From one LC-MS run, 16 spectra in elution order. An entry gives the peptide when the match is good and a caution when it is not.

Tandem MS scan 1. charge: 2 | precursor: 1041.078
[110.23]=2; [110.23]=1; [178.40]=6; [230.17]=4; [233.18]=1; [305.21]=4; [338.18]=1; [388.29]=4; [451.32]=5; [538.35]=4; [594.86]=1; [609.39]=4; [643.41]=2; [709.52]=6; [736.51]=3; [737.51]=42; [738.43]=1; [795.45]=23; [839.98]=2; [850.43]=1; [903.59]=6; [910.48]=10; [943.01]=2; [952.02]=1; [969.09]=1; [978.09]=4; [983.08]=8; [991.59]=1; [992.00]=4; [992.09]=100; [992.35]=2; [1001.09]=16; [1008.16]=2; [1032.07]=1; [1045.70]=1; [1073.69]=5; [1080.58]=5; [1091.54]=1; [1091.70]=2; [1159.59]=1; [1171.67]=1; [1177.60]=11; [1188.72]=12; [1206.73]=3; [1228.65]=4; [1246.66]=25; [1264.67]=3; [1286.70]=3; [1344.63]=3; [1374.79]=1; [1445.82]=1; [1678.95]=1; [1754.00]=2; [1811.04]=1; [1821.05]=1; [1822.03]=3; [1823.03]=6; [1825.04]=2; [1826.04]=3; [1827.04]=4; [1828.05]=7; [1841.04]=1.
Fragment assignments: none
Leading candidate: unknown

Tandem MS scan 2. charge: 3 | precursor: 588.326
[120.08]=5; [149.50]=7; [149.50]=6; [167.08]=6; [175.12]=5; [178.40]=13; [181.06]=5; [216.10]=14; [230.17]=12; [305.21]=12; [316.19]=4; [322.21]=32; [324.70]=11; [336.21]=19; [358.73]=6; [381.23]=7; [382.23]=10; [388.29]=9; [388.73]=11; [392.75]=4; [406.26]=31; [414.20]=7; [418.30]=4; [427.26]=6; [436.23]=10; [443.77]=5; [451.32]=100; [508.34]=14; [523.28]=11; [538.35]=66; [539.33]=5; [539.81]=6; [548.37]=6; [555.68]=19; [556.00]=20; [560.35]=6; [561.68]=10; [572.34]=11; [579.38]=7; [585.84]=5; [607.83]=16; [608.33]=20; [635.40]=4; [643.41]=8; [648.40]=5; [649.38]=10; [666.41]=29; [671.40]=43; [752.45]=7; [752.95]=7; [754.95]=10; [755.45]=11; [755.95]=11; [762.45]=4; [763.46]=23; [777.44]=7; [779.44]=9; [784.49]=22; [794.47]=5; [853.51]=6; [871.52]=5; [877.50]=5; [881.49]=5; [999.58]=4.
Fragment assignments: y1 at 451.32 | y2 at 538.35 | y3 at 666.41 | y4 at 794.47 | y5 at 881.49 | b1 at 406.26 | y3-H2O at 648.40 | y3-NH3 at 649.38 | y3-H2O 2+ at 324.70 | y4-NH3 at 777.44 | y4-H2O 2+ at 388.73 | b3-H3PO4 at 572.34 | b4-H3PO4 at 671.40 | b5-H3PO4 at 784.49 | b6-H3PO4 at 871.52 | b7-H3PO4 at 999.58 | int. SQ at 216.10 | whole tag at 305.21
Leading candidate: [TMTpro]-TPS[Phospho]VLSQQSK[TMTpro]
Certainty: high
Lower-ranked matches: none in contention
Bonds covered: 6 of 9
Residues the ladder does not order: P2-L5

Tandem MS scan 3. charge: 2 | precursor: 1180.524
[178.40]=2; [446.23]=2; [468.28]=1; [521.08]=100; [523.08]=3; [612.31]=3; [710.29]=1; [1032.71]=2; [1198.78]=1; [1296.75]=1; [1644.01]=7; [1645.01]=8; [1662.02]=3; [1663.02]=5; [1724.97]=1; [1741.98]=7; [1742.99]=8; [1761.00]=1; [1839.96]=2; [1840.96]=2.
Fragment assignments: b1 at 468.28
Leading candidate: [TMTpro]-YPDLYPQEDEDEEEER
Certainty: low
Lower-ranked matches: none in contention

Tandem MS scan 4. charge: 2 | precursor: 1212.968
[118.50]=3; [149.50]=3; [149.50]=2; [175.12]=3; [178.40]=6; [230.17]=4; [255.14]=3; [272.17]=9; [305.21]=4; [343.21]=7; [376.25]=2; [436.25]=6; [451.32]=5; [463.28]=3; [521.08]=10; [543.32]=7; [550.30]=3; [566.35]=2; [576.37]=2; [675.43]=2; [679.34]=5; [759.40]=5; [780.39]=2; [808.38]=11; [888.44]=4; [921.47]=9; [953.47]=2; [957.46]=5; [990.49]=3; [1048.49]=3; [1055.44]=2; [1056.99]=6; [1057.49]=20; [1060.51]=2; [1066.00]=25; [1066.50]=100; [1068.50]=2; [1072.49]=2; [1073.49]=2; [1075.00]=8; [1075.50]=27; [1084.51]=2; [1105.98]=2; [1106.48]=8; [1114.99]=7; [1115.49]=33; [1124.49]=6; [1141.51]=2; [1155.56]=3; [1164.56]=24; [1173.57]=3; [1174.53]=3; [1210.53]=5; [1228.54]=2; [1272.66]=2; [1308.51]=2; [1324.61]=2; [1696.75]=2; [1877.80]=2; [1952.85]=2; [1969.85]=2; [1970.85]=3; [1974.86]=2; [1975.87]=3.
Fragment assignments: y1 at 451.32 | y2 at 566.35 | y6 at 1068.50 | y5-H2O at 921.47 | whole tag at 305.21
Leading candidate: [TMTpro]-S[Phospho]C[Carbamidomethyl]QS[Phospho]GEDEEEDEDK[TMTpro]
Certainty: low
Lower-ranked matches: none in contention

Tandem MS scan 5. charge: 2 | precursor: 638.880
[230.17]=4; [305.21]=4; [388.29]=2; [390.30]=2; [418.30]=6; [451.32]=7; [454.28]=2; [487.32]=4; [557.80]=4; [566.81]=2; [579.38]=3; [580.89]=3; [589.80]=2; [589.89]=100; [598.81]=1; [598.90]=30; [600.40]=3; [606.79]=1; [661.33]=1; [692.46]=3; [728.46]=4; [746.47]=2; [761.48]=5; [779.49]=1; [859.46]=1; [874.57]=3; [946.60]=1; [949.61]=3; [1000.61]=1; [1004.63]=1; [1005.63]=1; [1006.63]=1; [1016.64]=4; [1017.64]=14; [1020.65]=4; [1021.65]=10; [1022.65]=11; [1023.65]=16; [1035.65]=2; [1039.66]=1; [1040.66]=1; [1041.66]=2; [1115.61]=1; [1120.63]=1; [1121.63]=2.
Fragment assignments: y1 at 451.32 | y2 at 579.38 | y3 at 692.46 | y4 at 779.49 | y6 at 1006.63 | y4-H2O at 761.48 | whole tag at 305.21
Leading candidate: [Acetyl]-EVRASLQK[TMTpro]
Certainty: fairly high
Lower-ranked matches: none in contention
Bonds covered: 5 of 7
Residues the ladder does not order: E1-V2, R3-A4

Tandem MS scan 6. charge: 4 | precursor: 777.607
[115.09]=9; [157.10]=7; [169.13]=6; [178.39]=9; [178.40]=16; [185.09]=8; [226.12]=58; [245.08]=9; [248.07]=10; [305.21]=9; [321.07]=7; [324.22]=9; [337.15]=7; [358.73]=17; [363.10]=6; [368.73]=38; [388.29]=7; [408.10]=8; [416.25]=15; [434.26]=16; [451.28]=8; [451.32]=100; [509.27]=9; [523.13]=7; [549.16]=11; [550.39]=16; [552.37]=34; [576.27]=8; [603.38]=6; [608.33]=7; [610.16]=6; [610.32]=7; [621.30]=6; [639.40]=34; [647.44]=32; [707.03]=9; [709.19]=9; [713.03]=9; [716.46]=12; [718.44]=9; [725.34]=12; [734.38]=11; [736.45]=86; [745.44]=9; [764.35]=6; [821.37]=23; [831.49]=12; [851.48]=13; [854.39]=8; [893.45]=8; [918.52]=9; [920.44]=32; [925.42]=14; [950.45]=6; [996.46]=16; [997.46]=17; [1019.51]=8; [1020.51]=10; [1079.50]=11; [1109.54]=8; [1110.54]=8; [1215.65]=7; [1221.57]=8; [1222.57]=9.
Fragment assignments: y1 at 451.32 | y2 at 552.37 | y3 at 639.40 | y4 at 736.45 | y4 2+ at 368.73 | y5 at 851.48 | y4-H2O at 718.44 | y7-NH3 at 1020.51 | int. C[Carbamidomethyl]SD at 363.10 | int. SC[Carbamidomethyl]C[Carbamidomethyl] at 408.10 | int. PPSGGL at 509.27 | int. C[Carbamidomethyl]C[Carbamidomethyl]SD at 523.13 | whole tag at 305.21
Leading candidate: [Acetyl]-AEPQPPSGGLTDEAALSC[Carbamidomethyl]C[Carbamidomethyl]SDADPSTK[TMTpro]
Certainty: low
Lower-ranked matches: none in contention

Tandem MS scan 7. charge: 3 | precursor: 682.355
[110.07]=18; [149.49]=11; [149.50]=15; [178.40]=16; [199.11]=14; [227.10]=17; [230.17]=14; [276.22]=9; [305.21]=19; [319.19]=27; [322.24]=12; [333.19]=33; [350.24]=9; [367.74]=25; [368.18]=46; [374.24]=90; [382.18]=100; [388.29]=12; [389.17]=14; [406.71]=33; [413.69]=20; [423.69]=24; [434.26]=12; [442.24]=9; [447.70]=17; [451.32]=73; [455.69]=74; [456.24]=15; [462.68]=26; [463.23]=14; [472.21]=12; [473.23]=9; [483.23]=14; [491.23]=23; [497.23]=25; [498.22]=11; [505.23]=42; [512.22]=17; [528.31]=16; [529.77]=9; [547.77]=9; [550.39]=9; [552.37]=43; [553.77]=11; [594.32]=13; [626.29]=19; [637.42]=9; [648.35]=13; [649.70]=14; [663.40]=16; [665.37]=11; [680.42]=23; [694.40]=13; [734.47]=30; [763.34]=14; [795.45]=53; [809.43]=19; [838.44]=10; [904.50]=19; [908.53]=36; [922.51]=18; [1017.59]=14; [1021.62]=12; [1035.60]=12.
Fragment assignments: none
Leading candidate: no reliable match

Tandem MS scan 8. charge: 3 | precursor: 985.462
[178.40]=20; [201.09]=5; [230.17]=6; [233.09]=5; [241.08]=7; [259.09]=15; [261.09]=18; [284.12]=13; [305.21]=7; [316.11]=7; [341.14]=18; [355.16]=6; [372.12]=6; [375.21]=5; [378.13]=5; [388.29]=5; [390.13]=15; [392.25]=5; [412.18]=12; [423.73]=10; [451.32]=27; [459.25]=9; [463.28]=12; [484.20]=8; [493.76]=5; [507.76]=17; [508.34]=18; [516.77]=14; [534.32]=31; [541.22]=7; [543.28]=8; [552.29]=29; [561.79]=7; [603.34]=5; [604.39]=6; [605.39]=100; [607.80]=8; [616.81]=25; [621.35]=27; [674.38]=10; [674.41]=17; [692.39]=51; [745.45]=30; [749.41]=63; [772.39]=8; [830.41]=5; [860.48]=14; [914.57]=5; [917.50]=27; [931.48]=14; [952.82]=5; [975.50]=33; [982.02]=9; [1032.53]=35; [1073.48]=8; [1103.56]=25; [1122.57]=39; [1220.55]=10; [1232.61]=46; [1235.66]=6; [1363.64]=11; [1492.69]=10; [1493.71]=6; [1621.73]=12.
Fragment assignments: none
Leading candidate: not identified

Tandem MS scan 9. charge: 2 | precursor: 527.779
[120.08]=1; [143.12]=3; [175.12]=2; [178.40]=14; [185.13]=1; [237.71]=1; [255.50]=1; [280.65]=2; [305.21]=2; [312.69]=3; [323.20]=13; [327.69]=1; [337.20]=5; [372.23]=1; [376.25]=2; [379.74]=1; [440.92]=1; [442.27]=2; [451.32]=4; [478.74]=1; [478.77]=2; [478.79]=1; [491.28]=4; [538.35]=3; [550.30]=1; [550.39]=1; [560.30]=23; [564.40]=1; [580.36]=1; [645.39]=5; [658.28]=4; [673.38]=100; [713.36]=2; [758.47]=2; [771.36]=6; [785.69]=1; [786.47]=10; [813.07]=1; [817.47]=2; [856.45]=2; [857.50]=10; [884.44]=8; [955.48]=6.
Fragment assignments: none
Leading candidate: no reliable match

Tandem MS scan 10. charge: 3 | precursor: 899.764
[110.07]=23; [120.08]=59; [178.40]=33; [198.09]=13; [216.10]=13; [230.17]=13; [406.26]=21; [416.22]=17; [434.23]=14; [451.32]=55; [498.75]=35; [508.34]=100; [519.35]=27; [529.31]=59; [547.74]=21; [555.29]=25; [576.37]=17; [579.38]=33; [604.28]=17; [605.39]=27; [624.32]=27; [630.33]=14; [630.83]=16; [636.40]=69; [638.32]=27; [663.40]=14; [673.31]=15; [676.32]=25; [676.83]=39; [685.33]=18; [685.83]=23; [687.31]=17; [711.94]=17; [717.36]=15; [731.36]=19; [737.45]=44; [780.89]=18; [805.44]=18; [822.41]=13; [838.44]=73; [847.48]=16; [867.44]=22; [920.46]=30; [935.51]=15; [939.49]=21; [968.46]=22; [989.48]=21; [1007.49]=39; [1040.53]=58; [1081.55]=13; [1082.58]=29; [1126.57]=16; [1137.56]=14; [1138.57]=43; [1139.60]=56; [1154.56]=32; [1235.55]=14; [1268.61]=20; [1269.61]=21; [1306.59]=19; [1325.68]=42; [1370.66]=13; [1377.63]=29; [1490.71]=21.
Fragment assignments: y10 at 1235.55 | y11 at 1306.59 | y12 at 1377.63 | y13 at 1490.71 | b6 2+ at 547.74 | b7 2+ at 604.28 | b5-H3PO4 at 867.44 | b5-H3PO4 2+ at 434.23 | b6-H3PO4 2+ at 498.75 | b7-H3PO4 2+ at 555.29 | Imm-H at 110.07
Leading candidate: [TMTpro]-S[Phospho]MPHQEILAADEVLQESEMR
Certainty: medium
Lower-ranked matches: none in contention

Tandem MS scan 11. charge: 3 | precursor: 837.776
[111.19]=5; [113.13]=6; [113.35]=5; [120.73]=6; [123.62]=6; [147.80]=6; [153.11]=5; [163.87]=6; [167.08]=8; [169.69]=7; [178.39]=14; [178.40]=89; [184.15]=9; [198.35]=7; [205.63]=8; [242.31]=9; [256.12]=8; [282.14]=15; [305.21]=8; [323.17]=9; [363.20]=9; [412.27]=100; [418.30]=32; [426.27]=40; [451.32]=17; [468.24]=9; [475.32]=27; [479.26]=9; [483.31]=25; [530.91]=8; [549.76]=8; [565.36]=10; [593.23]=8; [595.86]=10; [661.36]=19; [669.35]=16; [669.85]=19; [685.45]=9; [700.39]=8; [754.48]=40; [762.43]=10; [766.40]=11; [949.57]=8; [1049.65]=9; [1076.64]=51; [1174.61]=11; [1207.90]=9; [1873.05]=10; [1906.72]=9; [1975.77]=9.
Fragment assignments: none
Leading candidate: no peptide assigned

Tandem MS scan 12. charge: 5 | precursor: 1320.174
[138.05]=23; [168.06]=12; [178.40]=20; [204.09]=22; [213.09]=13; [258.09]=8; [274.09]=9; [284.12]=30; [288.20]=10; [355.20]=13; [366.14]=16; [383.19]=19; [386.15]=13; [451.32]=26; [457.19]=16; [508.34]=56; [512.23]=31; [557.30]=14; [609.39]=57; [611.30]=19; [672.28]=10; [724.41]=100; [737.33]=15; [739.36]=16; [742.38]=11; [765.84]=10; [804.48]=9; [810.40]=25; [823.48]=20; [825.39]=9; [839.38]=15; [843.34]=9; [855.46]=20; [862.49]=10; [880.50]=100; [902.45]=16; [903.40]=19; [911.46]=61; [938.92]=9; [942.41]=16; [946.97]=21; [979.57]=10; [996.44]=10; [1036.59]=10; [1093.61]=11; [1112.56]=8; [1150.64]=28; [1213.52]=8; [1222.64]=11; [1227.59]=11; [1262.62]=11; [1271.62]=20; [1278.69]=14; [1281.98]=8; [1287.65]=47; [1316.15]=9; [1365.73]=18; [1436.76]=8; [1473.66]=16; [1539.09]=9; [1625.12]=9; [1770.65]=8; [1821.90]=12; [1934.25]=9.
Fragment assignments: none
Leading candidate: unassigned

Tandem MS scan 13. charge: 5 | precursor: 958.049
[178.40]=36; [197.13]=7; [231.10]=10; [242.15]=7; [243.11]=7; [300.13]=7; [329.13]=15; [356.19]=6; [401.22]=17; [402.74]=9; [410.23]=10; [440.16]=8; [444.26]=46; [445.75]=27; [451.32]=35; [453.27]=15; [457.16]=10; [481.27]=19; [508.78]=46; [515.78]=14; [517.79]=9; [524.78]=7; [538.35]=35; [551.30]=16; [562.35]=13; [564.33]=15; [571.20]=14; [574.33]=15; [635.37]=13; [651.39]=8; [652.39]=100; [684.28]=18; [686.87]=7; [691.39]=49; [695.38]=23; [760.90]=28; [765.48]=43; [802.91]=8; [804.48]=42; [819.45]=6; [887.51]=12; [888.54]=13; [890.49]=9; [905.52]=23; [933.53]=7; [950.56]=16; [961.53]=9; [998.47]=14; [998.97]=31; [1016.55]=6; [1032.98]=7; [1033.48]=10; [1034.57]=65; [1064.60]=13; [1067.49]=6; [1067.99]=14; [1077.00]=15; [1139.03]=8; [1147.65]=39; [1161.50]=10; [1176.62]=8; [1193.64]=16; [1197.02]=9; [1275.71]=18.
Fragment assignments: none
Leading candidate: no confident match

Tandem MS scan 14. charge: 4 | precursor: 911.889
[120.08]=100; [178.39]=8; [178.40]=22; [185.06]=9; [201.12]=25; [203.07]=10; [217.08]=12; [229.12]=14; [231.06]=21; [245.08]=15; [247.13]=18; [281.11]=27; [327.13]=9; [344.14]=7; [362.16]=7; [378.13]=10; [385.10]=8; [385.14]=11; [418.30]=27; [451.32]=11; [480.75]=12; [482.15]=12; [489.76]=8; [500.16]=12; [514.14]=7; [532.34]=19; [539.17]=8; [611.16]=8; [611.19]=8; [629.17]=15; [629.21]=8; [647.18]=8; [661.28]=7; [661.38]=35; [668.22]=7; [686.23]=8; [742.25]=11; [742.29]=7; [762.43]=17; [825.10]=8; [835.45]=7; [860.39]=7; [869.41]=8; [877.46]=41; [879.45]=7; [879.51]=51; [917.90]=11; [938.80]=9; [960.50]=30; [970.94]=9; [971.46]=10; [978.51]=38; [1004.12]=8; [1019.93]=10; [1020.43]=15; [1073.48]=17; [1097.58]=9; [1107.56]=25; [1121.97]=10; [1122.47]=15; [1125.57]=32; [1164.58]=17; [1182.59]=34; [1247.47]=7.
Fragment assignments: none
Leading candidate: unknown

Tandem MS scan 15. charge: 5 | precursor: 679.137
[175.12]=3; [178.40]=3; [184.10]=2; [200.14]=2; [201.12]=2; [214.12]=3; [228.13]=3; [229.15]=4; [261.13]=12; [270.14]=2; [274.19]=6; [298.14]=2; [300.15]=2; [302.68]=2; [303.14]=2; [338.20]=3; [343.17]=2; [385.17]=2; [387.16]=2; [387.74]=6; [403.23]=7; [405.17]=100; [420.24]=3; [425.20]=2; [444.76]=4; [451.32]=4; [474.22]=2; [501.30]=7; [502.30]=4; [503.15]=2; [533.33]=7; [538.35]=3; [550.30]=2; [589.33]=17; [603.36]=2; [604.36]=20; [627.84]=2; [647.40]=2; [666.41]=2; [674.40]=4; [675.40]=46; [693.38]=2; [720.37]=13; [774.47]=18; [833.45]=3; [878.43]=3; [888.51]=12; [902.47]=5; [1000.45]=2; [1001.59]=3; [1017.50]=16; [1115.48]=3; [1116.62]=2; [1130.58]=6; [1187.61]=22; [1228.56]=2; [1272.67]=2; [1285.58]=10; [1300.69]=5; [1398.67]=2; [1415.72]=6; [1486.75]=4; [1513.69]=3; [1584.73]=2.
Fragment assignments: none
Leading candidate: unknown

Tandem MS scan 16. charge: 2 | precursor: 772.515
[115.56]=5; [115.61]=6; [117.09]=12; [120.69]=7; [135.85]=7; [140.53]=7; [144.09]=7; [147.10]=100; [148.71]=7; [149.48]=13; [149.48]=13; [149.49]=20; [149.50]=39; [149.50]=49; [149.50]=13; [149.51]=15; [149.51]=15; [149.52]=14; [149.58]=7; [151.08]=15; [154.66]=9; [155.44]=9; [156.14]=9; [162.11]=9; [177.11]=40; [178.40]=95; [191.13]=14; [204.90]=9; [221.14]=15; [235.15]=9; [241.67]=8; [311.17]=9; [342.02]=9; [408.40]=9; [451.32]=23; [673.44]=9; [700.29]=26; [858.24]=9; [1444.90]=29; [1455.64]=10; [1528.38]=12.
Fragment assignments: none
Leading candidate: unknown

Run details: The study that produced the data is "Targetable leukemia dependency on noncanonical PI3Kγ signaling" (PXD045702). The sample under study is from Homo sapiens. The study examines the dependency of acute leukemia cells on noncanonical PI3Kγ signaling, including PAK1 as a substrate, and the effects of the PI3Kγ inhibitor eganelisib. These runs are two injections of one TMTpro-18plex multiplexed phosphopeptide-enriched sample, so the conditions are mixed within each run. The sample: extract: phosphopeptide enrichment (Fe-NTA). Protein cleavage by trypsin. The measurements used Orbitrap Fusion Lumos as the mass spectrometer and HCD for fragmentation.